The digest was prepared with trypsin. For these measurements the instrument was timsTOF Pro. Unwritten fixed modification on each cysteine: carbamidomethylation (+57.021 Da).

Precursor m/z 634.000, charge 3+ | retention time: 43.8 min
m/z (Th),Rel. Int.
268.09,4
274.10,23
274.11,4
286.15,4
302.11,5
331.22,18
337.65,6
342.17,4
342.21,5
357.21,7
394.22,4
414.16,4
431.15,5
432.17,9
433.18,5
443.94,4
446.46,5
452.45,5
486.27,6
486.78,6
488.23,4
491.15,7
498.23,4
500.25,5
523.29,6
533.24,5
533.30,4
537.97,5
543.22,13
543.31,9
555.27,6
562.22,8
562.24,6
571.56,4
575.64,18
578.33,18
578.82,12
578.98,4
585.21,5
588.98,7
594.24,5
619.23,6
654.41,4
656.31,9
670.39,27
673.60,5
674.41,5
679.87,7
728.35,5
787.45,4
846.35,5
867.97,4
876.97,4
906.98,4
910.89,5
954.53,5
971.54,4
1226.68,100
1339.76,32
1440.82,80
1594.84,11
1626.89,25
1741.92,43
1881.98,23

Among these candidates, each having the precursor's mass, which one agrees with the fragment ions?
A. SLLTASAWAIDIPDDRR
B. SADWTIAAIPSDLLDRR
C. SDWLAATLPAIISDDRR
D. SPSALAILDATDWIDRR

B fits best.

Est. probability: 99%
Peak identities:
  331.22 y2
  787.45 y6
  394.22 y6^2
  971.54 y8
  486.27 y8^2
  578.33 y10^2
  1226.68 y11
  1339.76 y12
  670.39 y12^2
  1440.82 y13
  1626.89 y14
  1741.92 y15
  906.98 y16^2
  274.10 b3
  654.41 y5-H2O
  543.22 b5-H2O
  656.31 b6-H2O
  302.11 DW internal
  357.21 TIAA internal